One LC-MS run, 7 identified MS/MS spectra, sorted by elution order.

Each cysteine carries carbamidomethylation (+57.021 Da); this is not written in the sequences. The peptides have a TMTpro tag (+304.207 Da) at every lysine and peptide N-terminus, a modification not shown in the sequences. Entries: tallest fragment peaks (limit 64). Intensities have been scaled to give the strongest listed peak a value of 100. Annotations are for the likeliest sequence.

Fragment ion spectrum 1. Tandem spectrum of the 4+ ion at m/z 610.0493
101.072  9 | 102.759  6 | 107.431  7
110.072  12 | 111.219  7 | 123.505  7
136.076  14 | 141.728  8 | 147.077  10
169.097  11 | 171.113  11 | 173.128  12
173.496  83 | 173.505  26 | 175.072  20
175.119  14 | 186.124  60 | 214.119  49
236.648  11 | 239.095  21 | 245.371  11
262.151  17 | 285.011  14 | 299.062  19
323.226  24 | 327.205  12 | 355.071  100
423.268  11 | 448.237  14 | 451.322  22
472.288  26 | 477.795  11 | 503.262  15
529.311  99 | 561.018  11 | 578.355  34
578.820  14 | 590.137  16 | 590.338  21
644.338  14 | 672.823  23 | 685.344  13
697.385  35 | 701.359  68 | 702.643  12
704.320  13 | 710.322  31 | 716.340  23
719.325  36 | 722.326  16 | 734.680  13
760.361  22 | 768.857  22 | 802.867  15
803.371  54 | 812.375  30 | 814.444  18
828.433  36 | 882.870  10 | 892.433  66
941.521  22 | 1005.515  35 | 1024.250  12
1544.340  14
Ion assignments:
529.311	y5
701.359	y7
803.371	b14-H2O++
719.325	b12++
710.322	b12-H2O++
812.375	b14++
472.288	y4
768.857	b13++
814.444	y8
262.151	y2
175.119	y1
644.338	y6
110.072	imm H
236.648	y4++
Rank 1: SSSGSEHSTEGSVSLGDGPLSR (fairly confident)
Theoretical neutral mass: 2436.1689 Da
Order not shown by the fragments: S1-S12, P19-L20

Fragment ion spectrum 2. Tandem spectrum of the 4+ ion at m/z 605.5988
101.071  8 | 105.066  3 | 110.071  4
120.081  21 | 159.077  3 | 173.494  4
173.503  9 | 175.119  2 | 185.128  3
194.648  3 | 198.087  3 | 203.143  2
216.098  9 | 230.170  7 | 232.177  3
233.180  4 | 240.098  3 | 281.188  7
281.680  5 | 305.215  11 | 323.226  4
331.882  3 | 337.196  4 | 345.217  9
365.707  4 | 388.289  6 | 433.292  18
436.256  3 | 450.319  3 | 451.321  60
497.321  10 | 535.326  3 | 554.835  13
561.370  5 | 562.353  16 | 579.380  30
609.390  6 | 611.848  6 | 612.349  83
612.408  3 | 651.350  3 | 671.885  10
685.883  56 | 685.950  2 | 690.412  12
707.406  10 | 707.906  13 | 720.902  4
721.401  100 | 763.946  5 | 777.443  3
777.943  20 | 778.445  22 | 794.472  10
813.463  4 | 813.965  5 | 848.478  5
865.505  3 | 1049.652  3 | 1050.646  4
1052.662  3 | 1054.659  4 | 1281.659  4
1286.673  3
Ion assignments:
721.401	b7++
612.349	b5++
451.321	y1
685.883	b6++
579.380	y2
778.445	b8++ isotope
120.081	imm F
777.943	b8++
433.292	b2++
562.353	y2-NH3
554.835	b4++
690.412	y3-NH3
305.215	whole tag
794.472	y4
497.321	b3++
216.098	internal SQ
101.071	imm Q
813.965	b9++ isotope
848.478	y5-NH3
281.680	y2-NH3++
561.370	y2-H2O
813.463	b9++
865.505	y5
185.128	internal AL
777.443	y4-NH3
198.087	internal SQ-H2O
159.077	internal AS
Rank 1: QKQDDFALASQQK (confident)
Theoretical neutral mass: 2418.3689 Da
Order not shown by the fragments: Q1-K2, S10-Q11

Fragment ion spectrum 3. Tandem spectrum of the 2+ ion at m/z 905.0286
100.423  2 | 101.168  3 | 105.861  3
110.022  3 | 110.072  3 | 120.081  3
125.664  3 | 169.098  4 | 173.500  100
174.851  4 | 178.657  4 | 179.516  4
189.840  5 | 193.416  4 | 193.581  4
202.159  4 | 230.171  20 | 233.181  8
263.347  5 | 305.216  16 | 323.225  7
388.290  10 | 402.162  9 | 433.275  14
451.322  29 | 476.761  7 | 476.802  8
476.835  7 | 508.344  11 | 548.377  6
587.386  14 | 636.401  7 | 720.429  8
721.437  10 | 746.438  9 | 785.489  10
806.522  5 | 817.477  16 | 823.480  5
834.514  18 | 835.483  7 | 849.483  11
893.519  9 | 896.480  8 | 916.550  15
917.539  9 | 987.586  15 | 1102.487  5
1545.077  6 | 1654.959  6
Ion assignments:
451.322	y1
305.216	whole tag
817.477	b5
987.586	b7
916.550	b6
433.275	b1
508.344	y2
746.438	b4
893.519	y5
636.401	y3
Rank 1: QLEAAVAWQGK (confident)
Theoretical neutral mass: 1808.0442 Da
Order not shown by the fragments: L2-A4

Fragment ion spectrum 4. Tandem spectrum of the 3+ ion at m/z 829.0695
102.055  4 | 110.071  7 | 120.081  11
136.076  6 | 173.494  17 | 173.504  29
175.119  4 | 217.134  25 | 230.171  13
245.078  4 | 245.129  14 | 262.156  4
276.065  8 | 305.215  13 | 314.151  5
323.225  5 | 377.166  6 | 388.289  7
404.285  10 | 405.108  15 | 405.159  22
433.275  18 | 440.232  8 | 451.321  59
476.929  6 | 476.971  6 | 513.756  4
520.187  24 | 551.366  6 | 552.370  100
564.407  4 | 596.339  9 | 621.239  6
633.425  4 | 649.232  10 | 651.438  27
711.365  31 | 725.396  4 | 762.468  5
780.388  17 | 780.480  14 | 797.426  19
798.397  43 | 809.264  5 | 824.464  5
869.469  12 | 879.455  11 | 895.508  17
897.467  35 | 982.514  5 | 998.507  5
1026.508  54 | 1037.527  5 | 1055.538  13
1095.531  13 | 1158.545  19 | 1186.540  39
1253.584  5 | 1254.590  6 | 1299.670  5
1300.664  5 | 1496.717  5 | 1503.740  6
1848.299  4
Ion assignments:
552.370	y2
451.321	y1
1026.508	b6
798.397	b4
1186.540	b7
897.467	b5
711.365	b3
651.438	y3
217.134	internal PF-CO
520.187	internal PFCD
405.159	internal CPF
1158.545	a7
433.275	b1
780.388	b4-H2O
895.508	y5
405.108	internal CDE
780.480	y4
245.129	internal PF
305.215	whole tag
1055.538	y6
869.469	a5
879.455	b5-H2O
120.081	imm F
649.232	internal PFCDE
596.339	b2
276.065	internal CD
136.076	imm Y
762.468	y4-H2O
1300.664	y8 isotope
1037.527	y6-H2O
1299.670	y8
102.055	imm E
245.078	internal DE
633.425	y3-H2O
Rank 1: QYDSVECPFCDEVTK (confident)
Theoretical neutral mass: 2484.1798 Da
Order not shown by the fragments: P8-F9

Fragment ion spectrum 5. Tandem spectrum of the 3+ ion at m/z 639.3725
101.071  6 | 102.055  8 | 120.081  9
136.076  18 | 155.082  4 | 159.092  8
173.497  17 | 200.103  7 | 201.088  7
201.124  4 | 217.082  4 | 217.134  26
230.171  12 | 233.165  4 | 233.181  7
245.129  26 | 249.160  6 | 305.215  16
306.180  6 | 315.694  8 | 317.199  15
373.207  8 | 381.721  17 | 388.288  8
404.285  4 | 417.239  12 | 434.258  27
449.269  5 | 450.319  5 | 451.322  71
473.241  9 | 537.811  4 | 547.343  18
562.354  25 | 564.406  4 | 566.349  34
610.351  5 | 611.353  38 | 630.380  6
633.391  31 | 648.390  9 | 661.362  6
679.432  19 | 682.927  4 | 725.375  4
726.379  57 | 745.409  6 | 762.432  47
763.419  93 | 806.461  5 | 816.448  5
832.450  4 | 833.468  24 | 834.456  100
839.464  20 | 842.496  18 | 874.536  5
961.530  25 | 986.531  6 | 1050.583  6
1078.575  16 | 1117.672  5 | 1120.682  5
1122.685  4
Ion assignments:
451.322	y1
762.432	b5
566.349	y2
633.391	b4
562.354	b3
961.530	b7
833.468	b6
679.432	y3
842.496	y4
136.076	imm Y
305.215	whole tag
102.055	imm E
101.071	imm Q
449.269	b2
Rank 1: GSLAEAQIYLDK (confident)
Theoretical neutral mass: 1915.0912 Da
Order not shown by the fragments: G1-S2

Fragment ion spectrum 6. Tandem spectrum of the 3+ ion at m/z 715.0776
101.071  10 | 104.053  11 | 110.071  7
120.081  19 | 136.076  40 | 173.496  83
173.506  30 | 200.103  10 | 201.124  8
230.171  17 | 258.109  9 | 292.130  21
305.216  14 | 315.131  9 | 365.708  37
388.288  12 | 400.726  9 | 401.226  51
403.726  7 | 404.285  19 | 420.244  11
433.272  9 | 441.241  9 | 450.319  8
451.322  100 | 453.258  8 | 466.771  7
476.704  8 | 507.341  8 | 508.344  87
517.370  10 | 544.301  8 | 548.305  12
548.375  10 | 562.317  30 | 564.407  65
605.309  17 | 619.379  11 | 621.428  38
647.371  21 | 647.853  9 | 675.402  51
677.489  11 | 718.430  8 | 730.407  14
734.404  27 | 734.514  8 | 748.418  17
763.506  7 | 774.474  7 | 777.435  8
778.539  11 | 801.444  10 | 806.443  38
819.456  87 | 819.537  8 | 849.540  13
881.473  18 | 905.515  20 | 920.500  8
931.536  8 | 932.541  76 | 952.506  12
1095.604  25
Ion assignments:
451.322	y1
508.344	y2
819.456	b5
932.541	b6
136.076	imm Y
621.428	y3
1095.604	b7
647.371	b3
748.418	b4
305.216	whole tag
730.407	b4-H2O
849.540	y5
548.305	b2
619.379	a3
801.444	b5-H2O
101.071	imm Q
315.131	internal QAD
734.514	y4
Rank 1: ENVTALYQADLLGK (confident)
Theoretical neutral mass: 2142.2182 Da
Order not shown by the fragments: E1-N2, Q8-A9

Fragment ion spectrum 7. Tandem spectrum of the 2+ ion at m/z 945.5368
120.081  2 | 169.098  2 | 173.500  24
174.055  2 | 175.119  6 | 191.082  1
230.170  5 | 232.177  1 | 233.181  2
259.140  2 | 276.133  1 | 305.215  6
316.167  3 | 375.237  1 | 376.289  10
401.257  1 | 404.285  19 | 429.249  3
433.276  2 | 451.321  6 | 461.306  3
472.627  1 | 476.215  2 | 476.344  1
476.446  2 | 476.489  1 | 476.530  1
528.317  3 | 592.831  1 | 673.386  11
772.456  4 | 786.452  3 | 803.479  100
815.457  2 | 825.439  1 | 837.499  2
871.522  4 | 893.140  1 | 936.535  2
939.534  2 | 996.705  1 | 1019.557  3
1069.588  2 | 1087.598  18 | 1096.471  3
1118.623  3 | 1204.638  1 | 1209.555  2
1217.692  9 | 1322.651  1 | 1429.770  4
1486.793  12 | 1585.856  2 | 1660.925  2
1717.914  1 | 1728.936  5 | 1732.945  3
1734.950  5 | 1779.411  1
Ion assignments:
803.479	y7
404.285	b1
1087.598	b8
1486.793	y14
673.386	b4
376.289	a1
1217.692	y11
305.215	whole tag
175.119	y1
772.456	b5
871.522	b6
1429.770	y13
461.306	b2
1118.623	y10
429.249	internal PAFL
316.167	internal PAF
786.452	y7-NH3
1019.557	y9
528.317	internal PAFLV
169.098	internal PA
936.535	precursor-H2O++
120.081	imm F
1069.588	b8-H2O
259.140	y2-NH3
375.237	y3
Rank 1: VGPDVVTDPAFLVTR (confident)
Theoretical neutral mass: 1889.0583 Da
Order not shown by the fragments: P3-D4, T7-D8, P9-L12, V13-T14

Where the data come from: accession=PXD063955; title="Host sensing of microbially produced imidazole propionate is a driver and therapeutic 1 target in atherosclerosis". The sample under study is from Mus musculus. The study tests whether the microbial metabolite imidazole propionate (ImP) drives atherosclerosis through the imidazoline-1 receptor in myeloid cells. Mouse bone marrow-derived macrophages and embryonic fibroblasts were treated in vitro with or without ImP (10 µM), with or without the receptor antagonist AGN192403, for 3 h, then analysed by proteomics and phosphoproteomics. Cleavage enzyme: trypsin. Recorded with HCD fragmentation (instrument: Orbitrap Fusion).